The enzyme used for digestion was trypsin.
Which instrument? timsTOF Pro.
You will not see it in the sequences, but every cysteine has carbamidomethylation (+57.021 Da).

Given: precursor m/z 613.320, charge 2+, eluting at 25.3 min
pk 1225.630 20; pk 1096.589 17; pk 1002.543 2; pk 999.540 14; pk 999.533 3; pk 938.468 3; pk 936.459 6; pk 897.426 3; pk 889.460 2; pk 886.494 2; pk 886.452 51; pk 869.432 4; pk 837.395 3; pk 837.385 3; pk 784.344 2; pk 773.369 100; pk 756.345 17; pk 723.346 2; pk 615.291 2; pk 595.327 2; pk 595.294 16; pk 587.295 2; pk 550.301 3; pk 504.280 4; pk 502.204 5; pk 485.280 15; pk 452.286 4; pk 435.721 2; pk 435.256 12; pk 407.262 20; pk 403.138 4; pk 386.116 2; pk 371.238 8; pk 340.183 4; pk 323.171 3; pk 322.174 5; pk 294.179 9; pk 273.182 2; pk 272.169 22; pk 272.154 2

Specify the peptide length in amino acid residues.
A total of 10 residues.

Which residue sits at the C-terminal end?
That is arginine (R).

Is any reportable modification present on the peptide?
No modifications to list.

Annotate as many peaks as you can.
272.169 y2 +PR
371.238 y3 +V
485.280 y4 +N
773.369 y6 +CQ
886.452 y7 +I
999.540 y8 +I
1096.589 y9 +P
340.183 b3 +EPI
756.345 y6-NH3
869.432 y7-NH3
322.174 b3-H2O
435.256 b4-H2O
723.346 b6-H2O
837.395 b7-H2O
936.459 b8-H2O
1225.630 precursor
403.138 internal CQN
502.204 internal CQNV

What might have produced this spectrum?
{"EPIICQNVPR": 0.99}

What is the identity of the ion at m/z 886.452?
The signal at m/z 886.452 corresponds to y7, namely the last 7 residues (ICQNVPR), charge 1+.

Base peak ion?
What appears at m/z 773.369 is y6, namely the last 6 residues (CQNVPR), charge 1+.

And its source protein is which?
Isocitrate dehydrogenase [NADP] (CCNA_02607, A0A0H3C9I5), residues 110 to 119.